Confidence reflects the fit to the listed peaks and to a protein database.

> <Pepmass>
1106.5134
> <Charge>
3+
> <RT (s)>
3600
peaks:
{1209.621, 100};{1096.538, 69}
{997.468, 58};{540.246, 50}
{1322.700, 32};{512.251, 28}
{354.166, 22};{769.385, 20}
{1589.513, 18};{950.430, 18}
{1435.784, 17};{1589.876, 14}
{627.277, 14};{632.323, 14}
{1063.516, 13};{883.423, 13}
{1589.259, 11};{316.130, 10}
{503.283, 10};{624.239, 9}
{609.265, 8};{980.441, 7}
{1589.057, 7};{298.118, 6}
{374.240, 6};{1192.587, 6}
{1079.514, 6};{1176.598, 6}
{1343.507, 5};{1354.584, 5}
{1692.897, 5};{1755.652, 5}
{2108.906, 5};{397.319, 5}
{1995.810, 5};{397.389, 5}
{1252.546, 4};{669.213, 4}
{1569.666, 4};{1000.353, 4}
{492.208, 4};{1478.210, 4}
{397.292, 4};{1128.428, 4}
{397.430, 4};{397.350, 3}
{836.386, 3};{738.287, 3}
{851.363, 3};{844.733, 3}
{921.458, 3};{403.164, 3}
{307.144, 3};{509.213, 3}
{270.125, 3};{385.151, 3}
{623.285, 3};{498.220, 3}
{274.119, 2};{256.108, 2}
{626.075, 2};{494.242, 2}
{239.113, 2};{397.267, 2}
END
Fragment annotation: int WS-H2O 256.108; int WS 274.119; int EW-H2O 298.118; int EW 316.130; b3+ 354.166; y3+ 374.240; int EWS-H2O 385.151; int EWS 403.164; y4+ 503.283; int HDQQ 509.213; a4+ 512.251; b4+ 540.246; b5-H2O+ 609.265; b5+ 627.277; y5+ 632.323; y6+ 769.385; y7+ 883.423; y8-NH3+ 980.441; y8+ 997.468; y9-NH3+ 1079.514; y9+ 1096.538; y10-NH3+ 1192.587; y10+ 1209.621; y11+ 1322.700; y12+ 1435.784; b17+ 1995.810; b18+ 2108.906
Peptide: (pyro)-QLEWSETTDDADHDQQLILVNNHEENIK
Match confidence: 0.90
PTMs: cyclisation to pyroglutamate on the N-terminus | Theoretical neutral mass: 3316.5120 Da | Precursor error: +1.9 ppm | Matched intensity: 72% | Bonds covered: 13 of 27 | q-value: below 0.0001 | Protein: Eukaryotic translation initiation factor 3 subunit K (G4LUZ0)

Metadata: Species sampled: Schistosoma mansoni. The sample: material: esophageal fragment; time: adult, 45 days after mouse infection. Proteins were proteolysed with trypsin.